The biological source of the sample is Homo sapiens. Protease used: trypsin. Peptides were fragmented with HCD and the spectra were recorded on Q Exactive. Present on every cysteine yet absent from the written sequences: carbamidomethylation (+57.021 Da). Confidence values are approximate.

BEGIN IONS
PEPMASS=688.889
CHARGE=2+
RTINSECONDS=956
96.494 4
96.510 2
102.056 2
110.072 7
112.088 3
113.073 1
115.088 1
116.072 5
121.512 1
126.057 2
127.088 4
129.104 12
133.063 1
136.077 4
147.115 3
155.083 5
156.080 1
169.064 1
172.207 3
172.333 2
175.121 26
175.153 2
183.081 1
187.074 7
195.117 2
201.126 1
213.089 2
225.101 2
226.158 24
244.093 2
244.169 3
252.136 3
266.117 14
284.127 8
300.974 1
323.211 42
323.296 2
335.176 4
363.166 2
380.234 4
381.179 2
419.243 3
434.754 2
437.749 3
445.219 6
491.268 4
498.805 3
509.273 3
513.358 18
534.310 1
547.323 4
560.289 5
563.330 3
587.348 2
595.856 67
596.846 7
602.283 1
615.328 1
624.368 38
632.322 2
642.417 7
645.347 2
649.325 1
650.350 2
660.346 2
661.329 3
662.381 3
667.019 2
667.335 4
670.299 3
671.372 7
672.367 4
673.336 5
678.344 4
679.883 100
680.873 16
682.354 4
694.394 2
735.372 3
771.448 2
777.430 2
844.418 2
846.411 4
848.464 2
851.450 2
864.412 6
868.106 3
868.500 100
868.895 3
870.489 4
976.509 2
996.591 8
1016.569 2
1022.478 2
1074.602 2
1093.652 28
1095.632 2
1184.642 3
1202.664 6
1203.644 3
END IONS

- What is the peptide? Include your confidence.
  EGPPKPEEPLKR
Match probability: 99%

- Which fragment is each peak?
  102.056 [a1] | 112.088 [immonium R-NH3] | 127.088 [GP-CO internal] | 155.083 [GP internal] | 169.064 [b2-H2O] | 175.121 [y1] | 187.074 [b2] | 195.117 [PP internal] | 226.158 [PK internal] | 252.136 [GPP internal] | 266.117 [b3-H2O] | 284.127 [b3] | 323.211 [PPK internal] | 363.166 [b4-H2O] | 380.234 [GPPK internal] | 381.179 [b4] | 434.754 [y7^2] | 491.268 [b5-H2O] | 498.805 [y8^2] | 509.273 [b5] | 513.358 [y4] | 547.323 [y9^2] | 587.348 [y10-NH3^2] | 595.856 [y10^2] | 624.368 [y11^2] | 679.883 [parent-H2O^2] | 735.372 [b7] | 771.448 [y6] | 846.411 [b8-H2O] | 864.412 [b8] | 868.500 [y7] | 996.591 [y8] | 1093.652 [y9] | 1184.642 [b11-H2O] | 1202.664 [b11]

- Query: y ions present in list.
  y1, y4, y6, y7, y8, y9, y10 and y11.

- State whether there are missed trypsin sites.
  The sequence shows 1: after K11.

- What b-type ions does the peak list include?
  b2, b3, b4, b5, b7, b8 and b11.